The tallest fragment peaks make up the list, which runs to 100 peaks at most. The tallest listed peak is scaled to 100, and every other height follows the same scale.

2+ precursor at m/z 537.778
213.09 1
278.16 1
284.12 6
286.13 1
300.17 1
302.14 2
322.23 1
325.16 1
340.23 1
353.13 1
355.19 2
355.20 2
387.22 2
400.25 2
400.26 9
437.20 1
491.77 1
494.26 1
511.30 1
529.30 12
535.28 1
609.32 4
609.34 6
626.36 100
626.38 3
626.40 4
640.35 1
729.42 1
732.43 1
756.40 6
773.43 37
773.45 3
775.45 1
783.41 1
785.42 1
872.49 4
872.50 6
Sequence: DSVFPEKPR, probability 0.99
Molecular formula: C48H75N13O15
Theoretical neutral mass: 1073.5506 Da
Bond coverage: 5 of 8
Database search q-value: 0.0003
Stretches of unproven order: D1-S2, K7-R9
Assignments:
- y5, 626.36
- y6, 773.43
- y4, 529.30
- y3, 400.26
- y7, 872.50
- b3-H2O, 284.12
- y6-NH3, 756.40
- internal PEK, 355.20
- y6^2+, 387.22
- b3, 302.14
- y4-H2O, 511.30

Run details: The protease here was trypsin.